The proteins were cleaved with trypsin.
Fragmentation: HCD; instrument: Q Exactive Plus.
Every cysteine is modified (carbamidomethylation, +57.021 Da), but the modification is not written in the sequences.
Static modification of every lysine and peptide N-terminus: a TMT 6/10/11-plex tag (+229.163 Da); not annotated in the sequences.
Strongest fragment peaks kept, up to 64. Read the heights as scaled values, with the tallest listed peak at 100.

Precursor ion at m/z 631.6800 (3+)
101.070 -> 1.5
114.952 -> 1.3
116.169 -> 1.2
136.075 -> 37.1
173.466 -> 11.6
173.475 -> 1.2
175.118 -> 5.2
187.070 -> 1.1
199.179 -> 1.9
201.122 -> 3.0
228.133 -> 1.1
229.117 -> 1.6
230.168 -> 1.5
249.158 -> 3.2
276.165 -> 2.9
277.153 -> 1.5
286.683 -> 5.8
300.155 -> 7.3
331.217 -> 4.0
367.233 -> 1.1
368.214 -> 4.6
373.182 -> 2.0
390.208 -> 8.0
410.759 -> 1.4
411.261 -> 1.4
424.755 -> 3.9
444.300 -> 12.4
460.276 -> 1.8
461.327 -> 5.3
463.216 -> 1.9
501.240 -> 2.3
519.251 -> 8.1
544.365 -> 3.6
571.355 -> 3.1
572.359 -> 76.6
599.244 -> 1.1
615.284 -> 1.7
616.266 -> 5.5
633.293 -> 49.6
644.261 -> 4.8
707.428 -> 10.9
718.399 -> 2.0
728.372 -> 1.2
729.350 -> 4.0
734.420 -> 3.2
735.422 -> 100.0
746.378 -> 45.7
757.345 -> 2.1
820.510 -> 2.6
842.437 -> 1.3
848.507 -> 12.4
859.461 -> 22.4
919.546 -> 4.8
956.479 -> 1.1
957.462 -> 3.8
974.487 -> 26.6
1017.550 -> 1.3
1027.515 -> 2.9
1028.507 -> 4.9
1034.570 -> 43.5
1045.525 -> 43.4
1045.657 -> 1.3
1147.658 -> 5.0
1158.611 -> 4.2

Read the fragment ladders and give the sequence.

Precursor record: m/z 631.6800 | charge 3+ | neutral mass 1892.018 Da.

We read the y series from the C-terminus, starting from water plus a proton (19.018):
y1 175.118: +156.100 = R
y2 276.165: +101.047 = T
y3 390.208: +114.043 = N
y4 519.251: +129.043 = E
y5 633.293: +114.042 = N
y6 746.378: +113.085 = L/I
y7 859.461: +113.083 = L/I
y8 974.487: +115.026 = D
y9 1045.525: +71.038 = A
y10 1158.611: +113.086 = L/I
Whole peptide (MH+) minus the last y ion: 734.41 = a gap, left open

b series, reading in from the N-terminus, initial value a proton (1.007):
b1 331.217: +330.210 = T with the terminal +229.16
b2 444.300: +113.083 = L/I
b3 572.359: +128.059 = Q
b4 735.422: +163.063 = Y
b5 848.507: +113.085 = L/I
b6 919.546: +71.039 = A
b7 1034.570: +115.024 = D
b8 1147.658: +113.088 = L/I

The spectrum is assigned to TLQYIADLLNENTR, calculated mass 1892.021 Da. The masses do not tell L from I, so that choice is not read from the ladders.

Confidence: 99%
Fragment annotation:
- 101.070: Q immonium
- 136.075: Y immonium
- 175.118: y1
- 187.070: internal-AD
- 201.122: internal-DL-CO
- 228.133: internal-LN
- 229.117: internal-DL
- 230.168: tag ion
- 249.158: internal-YI-CO
- 276.165: y2
- 277.153: internal-YI
- 300.155: internal-IAD
- 331.217: b1
- 373.182: y3-NH3
- 390.208: y3
- 444.300: b2
- 463.216: internal-YIAD
- 501.240: y4-H2O
- 519.251: y4
- 544.365: a3
- 572.359: b3
- 615.284: y5-H2O
- 616.266: y5-NH3
- 633.293: y5
- 707.428: a4
- 718.399: b4-NH3
- 728.372: y6-H2O
- 729.350: y6-NH3
- 735.422: b4
- 746.378: y6
- 820.510: a5
- 842.437: y7-NH3
- 848.507: b5
- 859.461: y7
- 919.546: b6
- 956.479: y8-H2O
- 957.462: y8-NH3
- 974.487: y8
- 1017.550: b7-NH3
- 1027.515: y9-H2O
- 1028.507: y9-NH3
- 1034.570: b7
- 1045.525: y9
- 1147.658: b8
- 1158.611: y10